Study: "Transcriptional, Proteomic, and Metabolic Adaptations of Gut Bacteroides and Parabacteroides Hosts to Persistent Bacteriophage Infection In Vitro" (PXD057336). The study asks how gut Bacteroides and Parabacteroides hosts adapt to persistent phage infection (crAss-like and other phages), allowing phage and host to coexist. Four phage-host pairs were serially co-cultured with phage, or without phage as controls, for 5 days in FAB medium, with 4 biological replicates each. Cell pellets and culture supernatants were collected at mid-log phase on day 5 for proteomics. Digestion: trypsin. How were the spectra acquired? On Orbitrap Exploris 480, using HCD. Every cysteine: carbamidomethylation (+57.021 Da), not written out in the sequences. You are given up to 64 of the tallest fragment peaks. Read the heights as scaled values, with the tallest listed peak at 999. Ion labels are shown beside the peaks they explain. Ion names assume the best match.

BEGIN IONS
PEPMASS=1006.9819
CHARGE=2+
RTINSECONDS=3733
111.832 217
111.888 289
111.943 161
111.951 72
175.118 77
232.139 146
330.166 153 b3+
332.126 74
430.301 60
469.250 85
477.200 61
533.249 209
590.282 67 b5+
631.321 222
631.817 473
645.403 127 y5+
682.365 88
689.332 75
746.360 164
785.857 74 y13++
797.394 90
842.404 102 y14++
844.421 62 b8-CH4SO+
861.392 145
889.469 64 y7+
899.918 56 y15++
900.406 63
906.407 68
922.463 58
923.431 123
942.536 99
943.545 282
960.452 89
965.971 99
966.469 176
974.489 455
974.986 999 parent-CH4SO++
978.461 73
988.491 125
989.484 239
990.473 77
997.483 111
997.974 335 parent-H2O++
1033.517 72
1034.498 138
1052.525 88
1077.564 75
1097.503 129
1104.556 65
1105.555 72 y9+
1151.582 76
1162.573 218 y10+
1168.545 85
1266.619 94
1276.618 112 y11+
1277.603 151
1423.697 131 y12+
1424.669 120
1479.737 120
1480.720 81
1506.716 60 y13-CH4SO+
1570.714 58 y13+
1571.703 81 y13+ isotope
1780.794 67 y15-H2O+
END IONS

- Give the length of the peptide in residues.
  It contains 17 residues.

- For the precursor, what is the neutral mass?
  Mass (neutral) 2011.949 Da, computed as (m/z − 1.00728) × 2.

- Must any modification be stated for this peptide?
  Yes, the peptide is modified: oxidation on M5.

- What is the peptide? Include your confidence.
  ITDIM[+15.9949]FNGTDEDLRQTK [0.99]

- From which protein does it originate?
  Malonyl CoA-acyl carrier protein transacylase (BT_0789, Q8A9M6, Bacteroides thetaiotaomicron), residues 42 to 58; number of other genes with the same peptide: 3.